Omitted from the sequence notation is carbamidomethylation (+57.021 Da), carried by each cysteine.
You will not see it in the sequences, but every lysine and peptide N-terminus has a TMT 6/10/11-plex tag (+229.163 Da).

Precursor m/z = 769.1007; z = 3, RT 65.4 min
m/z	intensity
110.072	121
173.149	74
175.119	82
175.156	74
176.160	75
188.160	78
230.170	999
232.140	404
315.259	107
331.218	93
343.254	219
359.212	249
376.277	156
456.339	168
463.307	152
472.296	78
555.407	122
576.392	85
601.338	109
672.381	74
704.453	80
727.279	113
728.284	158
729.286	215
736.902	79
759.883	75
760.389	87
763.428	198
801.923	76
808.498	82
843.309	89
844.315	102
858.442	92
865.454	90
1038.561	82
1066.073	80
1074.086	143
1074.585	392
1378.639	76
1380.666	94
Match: ELEQEQKEEQLSK (secure)
Mods: only the fixed ones; Chemical formula: C91[13C]12H172N21[15N]3O34; Calculated mass: 2304.2781 Da; Precursor error: +0.9 ppm
Explained peaks: 230.170 = whole tag; 359.212 = b1; 763.428 = p-NH3(3+); 376.277 = y1; 463.307 = y2; 601.338 = b3; 331.218 = a1; 858.442 = b5; 865.454 = b10(2+); 576.392 = y3; 704.453 = y4; 736.902 = b8(2+); 472.296 = b2; 672.381 = b7(2+)

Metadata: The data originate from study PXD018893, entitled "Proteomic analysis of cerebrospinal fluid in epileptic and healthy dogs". Taxonomy: Canis lupus familiaris. The sample: material: cerebrospinal fluid. Cleavage enzyme: trypsin. MS/MS acquired on Q Exactive Plus.